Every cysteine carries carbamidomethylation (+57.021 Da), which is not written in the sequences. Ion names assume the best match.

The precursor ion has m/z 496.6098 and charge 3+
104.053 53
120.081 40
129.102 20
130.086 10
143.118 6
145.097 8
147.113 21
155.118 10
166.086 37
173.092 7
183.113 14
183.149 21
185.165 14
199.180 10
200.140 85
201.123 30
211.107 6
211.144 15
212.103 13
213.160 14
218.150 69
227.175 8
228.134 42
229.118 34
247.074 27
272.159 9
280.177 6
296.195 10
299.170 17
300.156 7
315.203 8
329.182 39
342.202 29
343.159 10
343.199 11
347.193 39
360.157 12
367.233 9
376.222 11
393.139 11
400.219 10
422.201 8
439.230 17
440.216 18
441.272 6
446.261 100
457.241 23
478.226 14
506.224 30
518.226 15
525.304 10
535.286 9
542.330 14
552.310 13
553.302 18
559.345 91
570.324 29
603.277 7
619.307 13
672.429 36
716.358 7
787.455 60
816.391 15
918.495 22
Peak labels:
y4 446.261
y5 559.345
a2 200.140
y2 218.150
y7 787.455
imm(M) 104.053
b2 228.134
y3 347.193
y3-18 329.182
y6 672.429
int DL 229.118
y2-17 201.123
b6 570.324
int DLL 342.202
int MD 247.074
b5 457.241
y8 918.495
y1 147.113
y1-18 129.102
b5-17 440.216
b6-17 553.302
b3 299.170
b5-18 439.230
b8 816.391
a6 542.330
int LV 213.160
int LV-28 185.165
b6-18 552.310
int LMD 360.157
int LATG 343.199
b4 400.219
int LL-28 199.180
y1-17 130.086
int TGL 272.159
int LL 227.175
int AT-28 145.097
int AT 173.092
int VEA 300.156
b2-17 211.107
y5(2+) 280.177
int DLLV 441.272
Candidates:
#1 NLATGLMDLLVEAK [99%]
Elemental formula: C65H114N16O21S; Precursor mass error: +0.7 ppm; Backbone bonds with an ion: 12 of 13; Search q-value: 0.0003; Source protein: RNA helicase (PSYICH_LOCUS380, A0A9P0CH53); Protein positions: 615-628; Species: Psylliodes chrysocephalus; Precursor neutral mass: 1486.808 Da; Order taken from the database: N1-L2

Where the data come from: Sample: Psylliodes chrysocephalus. Proteins were digested with trypsin. Measured on Q Exactive (HCD).